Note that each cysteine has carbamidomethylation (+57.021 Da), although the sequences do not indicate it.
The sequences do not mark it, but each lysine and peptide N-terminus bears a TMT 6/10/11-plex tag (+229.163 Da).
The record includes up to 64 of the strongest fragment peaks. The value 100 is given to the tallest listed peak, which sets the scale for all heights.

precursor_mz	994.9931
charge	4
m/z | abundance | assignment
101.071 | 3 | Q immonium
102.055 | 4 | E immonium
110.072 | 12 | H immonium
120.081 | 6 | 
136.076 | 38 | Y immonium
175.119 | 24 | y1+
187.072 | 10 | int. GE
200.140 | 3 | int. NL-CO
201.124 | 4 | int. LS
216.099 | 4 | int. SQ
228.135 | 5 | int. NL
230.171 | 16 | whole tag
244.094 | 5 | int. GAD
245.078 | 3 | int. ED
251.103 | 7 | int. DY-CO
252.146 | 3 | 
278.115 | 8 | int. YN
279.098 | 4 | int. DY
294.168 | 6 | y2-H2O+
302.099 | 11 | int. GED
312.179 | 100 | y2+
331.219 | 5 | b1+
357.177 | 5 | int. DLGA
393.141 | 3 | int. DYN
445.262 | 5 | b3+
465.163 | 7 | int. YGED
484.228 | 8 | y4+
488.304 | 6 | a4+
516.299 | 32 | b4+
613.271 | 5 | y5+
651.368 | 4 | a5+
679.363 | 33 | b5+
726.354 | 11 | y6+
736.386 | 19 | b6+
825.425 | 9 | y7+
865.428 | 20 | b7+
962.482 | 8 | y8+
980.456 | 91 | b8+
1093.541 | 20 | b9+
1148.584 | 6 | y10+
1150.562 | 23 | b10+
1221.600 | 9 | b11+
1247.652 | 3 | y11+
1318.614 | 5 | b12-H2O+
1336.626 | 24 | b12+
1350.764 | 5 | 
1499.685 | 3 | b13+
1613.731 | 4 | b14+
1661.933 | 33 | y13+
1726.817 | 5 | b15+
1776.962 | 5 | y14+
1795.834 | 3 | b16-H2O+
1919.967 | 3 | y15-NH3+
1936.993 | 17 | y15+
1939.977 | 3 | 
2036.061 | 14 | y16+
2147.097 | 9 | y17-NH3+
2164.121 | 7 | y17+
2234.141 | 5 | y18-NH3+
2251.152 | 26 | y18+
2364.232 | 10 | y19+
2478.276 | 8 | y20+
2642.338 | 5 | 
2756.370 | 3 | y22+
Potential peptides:
  TGGAYGEDLGADYNLSQVCDGKVSVHVIEGDHR	0.99
PTMs: only the fixed ones
Calculated monoisotopic mass: 3975.9427 Da
Explained intensity: 97%
Cleavages seen: 28 of 32
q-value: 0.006
Taxon: Homo sapiens
Order not fixed by the main ion series: G21-K22, S24-V25, G30-D31

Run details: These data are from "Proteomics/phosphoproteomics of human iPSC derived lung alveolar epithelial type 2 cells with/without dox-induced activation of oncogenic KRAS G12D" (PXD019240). The biological source of the sample is Homo sapiens. Conditions of this sample: strain: iPSC line with NKX2-1 GFP and SFTPC tdTomato reporters; material: iPSC-derived alveolar epithelial type 2 cells; genotype: doxycycline-inducible KRAS G12D in AAVS1; extract: whole proteome; tmt mix: doxycycline vs vehicle. Proteins were digested with trypsin. The instrument was Q Exactive HF-X. These are deconvoluted peaks, so an ion of higher charge, the precursor included, can appear at its 1+ m/z.